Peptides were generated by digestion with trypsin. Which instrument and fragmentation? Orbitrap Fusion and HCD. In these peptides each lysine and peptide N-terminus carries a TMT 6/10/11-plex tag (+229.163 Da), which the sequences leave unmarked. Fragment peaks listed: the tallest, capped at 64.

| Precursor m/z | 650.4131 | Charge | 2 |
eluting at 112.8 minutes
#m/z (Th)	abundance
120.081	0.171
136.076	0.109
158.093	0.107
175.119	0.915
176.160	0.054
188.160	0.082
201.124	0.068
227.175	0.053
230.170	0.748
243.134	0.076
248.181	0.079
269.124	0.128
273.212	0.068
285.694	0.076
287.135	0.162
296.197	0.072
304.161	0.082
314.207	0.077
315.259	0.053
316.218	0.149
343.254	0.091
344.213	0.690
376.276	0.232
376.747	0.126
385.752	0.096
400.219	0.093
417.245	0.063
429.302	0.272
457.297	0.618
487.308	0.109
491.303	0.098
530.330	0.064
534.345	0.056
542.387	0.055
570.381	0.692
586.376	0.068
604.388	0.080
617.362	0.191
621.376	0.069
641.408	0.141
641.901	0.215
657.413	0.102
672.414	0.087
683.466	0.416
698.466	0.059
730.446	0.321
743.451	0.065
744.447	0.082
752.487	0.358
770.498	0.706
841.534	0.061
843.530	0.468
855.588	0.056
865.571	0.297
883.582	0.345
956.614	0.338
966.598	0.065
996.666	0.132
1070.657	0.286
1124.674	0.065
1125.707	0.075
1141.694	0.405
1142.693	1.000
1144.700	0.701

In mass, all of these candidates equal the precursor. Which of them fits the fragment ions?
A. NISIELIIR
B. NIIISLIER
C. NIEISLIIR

B: NIIISLIER. The matched b and y ions number 7 for A, 16 for B and 6 for C.

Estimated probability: 0.99
Fragment ions:
y1-NH3 158.09
y1 175.12
internal-IS 201.12
internal-II 227.18
tag ion 230.17
internal-IE 243.13
y2-NH3 287.14
internal-IIS-H2O 296.20
y2 304.16
internal-IIS 314.21
a1 316.22
b1 344.21
y3-NH3 400.22
y3 417.25
a2 429.30
b2 457.30
y4 530.33
a3 542.39
b3 570.38
y5 617.36
p-H2O(2+) 641.41
p-NH3(2+) 641.90
b4 683.47
y6 730.45
b5-H2O 752.49
b5 770.50
y7 843.53
a6 855.59
b6-H2O 865.57
b6 883.58
y8 956.61
b7 996.67
b8 1125.71